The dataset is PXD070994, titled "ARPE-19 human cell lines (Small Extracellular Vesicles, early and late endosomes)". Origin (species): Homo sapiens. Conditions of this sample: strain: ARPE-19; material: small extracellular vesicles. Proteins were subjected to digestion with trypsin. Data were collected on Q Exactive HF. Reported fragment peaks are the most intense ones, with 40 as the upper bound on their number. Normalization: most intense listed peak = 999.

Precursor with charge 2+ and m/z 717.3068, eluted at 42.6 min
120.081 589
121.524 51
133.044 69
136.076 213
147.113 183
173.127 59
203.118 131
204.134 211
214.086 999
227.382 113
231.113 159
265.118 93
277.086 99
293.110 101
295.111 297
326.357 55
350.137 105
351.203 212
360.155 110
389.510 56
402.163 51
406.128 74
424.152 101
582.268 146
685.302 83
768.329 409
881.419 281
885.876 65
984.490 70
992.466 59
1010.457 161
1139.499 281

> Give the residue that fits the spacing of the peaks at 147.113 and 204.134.
The separation is 57.021, consistent with glycine (G) at residue mass 57.021.

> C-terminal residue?
That is lysine (K).

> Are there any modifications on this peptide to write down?
Yes, it carries oxidation on M2 and carbamidomethylation on C8.

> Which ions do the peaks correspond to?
{"147.113": "y1", "204.134": "y2", "351.203": "y3", "582.268": "y5", "768.329": "y7", "881.419": "y8", "1010.457": "y9", "1139.499": "y10", "295.111": "b2", "424.152": "b3", "231.113": "b2-CH4SO", "360.155": "b3-CH4SO", "685.302": "precursor-CH4SO^2", "277.086": "internal-M(ox)E", "406.128": "internal-M(ox)EE", "120.081": "immonium F", "133.044": "immonium C(cam)"}

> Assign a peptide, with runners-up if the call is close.
FM(ox)EELGEC(cam)AFGK, probability 99%

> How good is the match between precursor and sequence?
The calculated value is m/z 717.3074, and the resulting error is -0.9 ppm.